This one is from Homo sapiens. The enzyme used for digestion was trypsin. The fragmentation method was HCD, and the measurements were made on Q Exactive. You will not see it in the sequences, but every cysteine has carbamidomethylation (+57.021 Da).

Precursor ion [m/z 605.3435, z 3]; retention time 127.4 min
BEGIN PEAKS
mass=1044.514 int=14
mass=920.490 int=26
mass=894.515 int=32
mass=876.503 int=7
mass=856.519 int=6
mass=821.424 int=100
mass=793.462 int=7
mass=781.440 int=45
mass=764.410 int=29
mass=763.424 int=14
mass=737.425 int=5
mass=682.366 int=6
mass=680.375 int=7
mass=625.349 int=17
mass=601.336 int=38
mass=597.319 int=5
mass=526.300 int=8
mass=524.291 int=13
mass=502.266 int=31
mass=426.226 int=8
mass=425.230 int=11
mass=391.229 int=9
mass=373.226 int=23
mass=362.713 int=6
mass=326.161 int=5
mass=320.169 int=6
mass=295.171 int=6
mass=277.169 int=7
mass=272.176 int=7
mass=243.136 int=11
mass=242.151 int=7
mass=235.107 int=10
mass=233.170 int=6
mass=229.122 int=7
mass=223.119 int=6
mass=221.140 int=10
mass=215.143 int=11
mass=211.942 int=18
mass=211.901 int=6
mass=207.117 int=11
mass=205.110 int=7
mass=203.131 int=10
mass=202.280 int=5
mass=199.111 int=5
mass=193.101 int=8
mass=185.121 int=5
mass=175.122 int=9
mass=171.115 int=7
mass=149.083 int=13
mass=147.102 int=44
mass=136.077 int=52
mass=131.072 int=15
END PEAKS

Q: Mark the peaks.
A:
- 175.122: y1 +R
- 272.176: y2 +P
- 373.226: y3 +T
- 502.266: y4 +E
- 601.336: y5 +V
- 764.410: y6 +Y
- 821.424: y7 +G
- 920.490: y8 +V
- 199.111: b2 +TP
- 625.349: b6
- 781.440: b8 +VG
- 894.515: b9 +I
- 763.424: b8-H2O
- 876.503: b9-H2O
- 171.115: a2
- 229.122: VE internal
- 326.161: PPM internal
- 425.230: PPMV internal
- 136.077: Imm-Y

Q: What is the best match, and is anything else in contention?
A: TPPMVVVGIVGYVETPR
Match confidence: 99%

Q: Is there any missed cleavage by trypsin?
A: There are none.

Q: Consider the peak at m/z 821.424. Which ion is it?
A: The ion y7 accounts for m/z 821.424: the last 7 residues (GYVETPR), charge 1+.

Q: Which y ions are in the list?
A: y1, y2, y3, y4, y5, y6, y7 and y8.

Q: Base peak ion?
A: The peak at m/z 821.424 comes from y7, that is, the last 7 residues (GYVETPR), charge 1+.